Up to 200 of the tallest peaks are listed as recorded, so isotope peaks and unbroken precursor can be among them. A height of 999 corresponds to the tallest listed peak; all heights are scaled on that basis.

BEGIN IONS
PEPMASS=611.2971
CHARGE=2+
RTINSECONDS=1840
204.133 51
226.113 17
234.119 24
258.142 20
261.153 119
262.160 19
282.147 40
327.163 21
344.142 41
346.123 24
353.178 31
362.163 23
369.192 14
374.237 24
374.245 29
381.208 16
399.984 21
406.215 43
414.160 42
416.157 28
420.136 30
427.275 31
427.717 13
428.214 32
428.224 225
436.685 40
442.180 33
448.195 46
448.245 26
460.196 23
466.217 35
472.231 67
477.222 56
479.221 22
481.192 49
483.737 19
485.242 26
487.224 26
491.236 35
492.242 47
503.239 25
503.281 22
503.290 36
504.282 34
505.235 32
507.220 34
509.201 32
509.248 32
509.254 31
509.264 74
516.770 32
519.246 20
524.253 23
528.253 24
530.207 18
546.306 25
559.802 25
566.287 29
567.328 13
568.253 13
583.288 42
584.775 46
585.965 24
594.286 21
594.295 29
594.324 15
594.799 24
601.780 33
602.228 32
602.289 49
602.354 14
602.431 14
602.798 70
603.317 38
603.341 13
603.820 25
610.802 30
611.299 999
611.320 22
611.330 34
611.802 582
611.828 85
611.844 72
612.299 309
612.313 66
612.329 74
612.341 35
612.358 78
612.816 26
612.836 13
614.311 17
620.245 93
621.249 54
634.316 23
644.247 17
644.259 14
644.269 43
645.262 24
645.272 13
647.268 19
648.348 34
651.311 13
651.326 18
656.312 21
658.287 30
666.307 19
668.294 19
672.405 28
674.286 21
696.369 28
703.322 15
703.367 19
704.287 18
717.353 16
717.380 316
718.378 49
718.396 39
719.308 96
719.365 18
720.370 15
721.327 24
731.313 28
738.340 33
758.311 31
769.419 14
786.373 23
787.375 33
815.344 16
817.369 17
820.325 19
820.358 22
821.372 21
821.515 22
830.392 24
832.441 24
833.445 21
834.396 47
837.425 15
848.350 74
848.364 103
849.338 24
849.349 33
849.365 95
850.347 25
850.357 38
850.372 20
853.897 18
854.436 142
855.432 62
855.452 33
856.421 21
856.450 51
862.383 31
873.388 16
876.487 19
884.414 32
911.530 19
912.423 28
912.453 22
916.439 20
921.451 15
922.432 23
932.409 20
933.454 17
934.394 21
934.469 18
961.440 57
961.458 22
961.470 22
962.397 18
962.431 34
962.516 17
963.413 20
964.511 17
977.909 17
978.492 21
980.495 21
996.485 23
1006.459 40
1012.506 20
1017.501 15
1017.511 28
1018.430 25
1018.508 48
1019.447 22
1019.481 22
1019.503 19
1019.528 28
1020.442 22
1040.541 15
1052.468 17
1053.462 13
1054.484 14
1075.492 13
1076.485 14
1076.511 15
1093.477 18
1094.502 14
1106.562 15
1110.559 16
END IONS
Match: GFYHDVEIGGK (confidence 99%)
Elemental formula: C56H80N14O17; Calculated monoisotopic mass: 1220.5826 Da; Explained intensity: 42%; Bond coverage: 9 of 10; Protein match: Pyruvate kinase (NEF87_004534, A0ABY6HXJ5); Protein positions: 116-126; Organism: Candidatus Lokiarchaeum; Precursor neutral mass: 1220.580 Da; Order taken from the database: G1-F2
Marked peaks:
y(2) 204.133
y(3) 261.153
y(4) 374.237
y(5) 503.281
y(6) 602.354
y(7) 717.380
y(8) 854.436
y(8)(2+) 427.717
y(9) 1017.511
y(9)(2+) 509.254
b(5) 620.245
b(6) 719.308
b(7) 848.364
b(8) 961.440
b(10) 1075.492
y(8)-NH3 837.425
b(5)-H2O 602.228
a(7) 820.358
precursor-H2O(2+) 602.289
precursor(2+) 611.299
internal DVE 344.142
internal YHD 416.157
internal FYH 448.195
precursor(2+) 13C 611.802
precursor(2+) 13C2 612.299
b(5) 13C 621.249
y(7) 13C 718.378
b(7) 13C 849.365
b(7) 13C2 850.372
y(8) 13C 855.432

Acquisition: The sample material stems from Candidatus Lokiarchaeum ossiferum. Sample conditions: material: formaldehyde-crosslinked cell lysate; treatment: IgG beads (control); extract: immunoprecipitation, on-bead digest. Protease: trypsin. MS instrument: timsTOF HT.